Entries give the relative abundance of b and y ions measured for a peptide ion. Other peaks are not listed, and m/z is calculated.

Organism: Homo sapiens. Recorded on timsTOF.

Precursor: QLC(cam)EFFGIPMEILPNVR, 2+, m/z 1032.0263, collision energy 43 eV
402.181;144 = b3,485.283;489 = y4,531.223;251 = b4,598.367;381 = y5,678.292;223 = b5,711.451;288 = y6,825.360;151 = b6,840.494;151 = y7
882.381;307 = b7,971.534;187 = y8,995.466;525 = b8,1068.587;999 = y9,1092.518;187 = b9,1181.671;93 = y10,1223.559;98 = b10,1238.693;177 = y11
1352.601;163 = b11,1385.761;156 = y12,1465.685;223 = b12,1532.829;79 = y13,1578.770;261 = b13

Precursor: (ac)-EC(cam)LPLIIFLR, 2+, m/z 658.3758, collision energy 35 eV
288.203;56 = y2,332.091;387 = b2,435.271;123 = y3,445.175;38 = b3,542.228;151 = b4,548.355;209 = y4,655.312;29 = b5,661.440;154 = y5
768.396;45 = b6,774.524;103 = y6,871.576;999 = y7,984.660;118 = y8,1028.548;22 = b8,1144.691;47 = y9

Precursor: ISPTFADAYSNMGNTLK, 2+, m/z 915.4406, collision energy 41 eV
260.197;289 = y2,361.245;449 = y3,399.224;337 = b4,475.287;285 = y4,532.309;525 = y5,546.292;233 = b5,617.329;822 = b6,663.349;634 = y6
732.356;169 = b7,777.392;233 = y7,803.393;799 = b8,864.424;999 = y8,966.457;169 = b9,1027.488;846 = y9,1053.489;313 = b10,1098.525;501 = y10
1167.532;193 = b11,1213.552;329 = y11,1284.589;437 = y12,1298.572;177 = b12,1431.657;136 = y13,1532.705;237 = y14,1570.684;128 = b15,1629.758;437 = y15

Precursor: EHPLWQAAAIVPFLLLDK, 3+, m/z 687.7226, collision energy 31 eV
375.224;718 = y3,396.195;612 = b6(2+),423.260;492 = y7(2+),431.714;999 = b7(2+),477.246;352 = b4,488.308;274 = y4,502.751;999 = b9(2+),559.293;971 = b10(2+)
601.392;415 = y5,663.325;380 = b5,791.383;943 = b6,845.513;549 = y7,898.029;352 = y16(2+),944.582;457 = y8,1004.495;289 = b9,1117.579;274 = b10
1128.703;373 = y10,1270.777;190 = y12

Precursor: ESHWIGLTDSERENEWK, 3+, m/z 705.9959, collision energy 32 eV
333.192;709 = y2,539.252;728 = y8(2+),540.220;327 = b4,576.278;444 = y4,653.304;524 = b5,706.334;999 = b12(2+),732.342;660 = y12(2+),788.884;444 = y13(2+)
881.923;413 = y14(2+),950.453;567 = y15(2+),1192.523;617 = y9,1255.559;222 = b11